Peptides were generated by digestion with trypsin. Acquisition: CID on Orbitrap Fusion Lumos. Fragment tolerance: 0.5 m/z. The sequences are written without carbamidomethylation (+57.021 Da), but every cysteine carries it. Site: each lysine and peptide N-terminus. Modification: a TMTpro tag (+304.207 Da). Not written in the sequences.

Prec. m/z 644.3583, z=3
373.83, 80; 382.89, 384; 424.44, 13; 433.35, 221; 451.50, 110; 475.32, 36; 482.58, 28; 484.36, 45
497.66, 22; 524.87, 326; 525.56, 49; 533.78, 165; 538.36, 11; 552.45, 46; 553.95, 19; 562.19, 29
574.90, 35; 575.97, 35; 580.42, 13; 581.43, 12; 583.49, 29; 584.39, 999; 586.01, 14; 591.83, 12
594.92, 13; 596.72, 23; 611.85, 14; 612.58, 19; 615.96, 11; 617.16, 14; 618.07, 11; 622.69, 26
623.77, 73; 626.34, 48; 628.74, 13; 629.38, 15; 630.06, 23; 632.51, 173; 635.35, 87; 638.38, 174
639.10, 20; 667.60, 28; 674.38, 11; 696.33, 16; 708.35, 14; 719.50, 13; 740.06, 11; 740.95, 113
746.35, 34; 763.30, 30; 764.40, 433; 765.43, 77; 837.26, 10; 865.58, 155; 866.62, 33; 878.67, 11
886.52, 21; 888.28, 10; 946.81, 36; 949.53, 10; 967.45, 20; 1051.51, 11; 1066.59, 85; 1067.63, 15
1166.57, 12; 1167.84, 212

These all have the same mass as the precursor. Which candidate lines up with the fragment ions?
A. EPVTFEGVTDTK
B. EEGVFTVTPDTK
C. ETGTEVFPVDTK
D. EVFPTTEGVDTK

Choice B, EEGVFTVTPDTK. Ion types: b and y; matched: 5 for A, 13 for B, 4 for C and 6 for D.

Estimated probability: 99%
Fragment matches: 382.89 (y(4)++), 433.35 (y(1)-H2O or y(5)++), 451.50 (y(1)), 475.32 (b(6)-H2O++), 484.36 (b(6)++), 533.78 (b(7)++ or y(7)++), 552.45 (y(2)), 584.39 (b(8)++), 638.38 (precursor-H2O+++), 667.60 (y(3)), 764.40 (y(4)), 765.43 (y(4) iso1), 865.58 (y(5)), 967.45 (b(6)), 1066.59 (b(7)), 1067.63 (b(7) iso1), 1167.84 (b(8))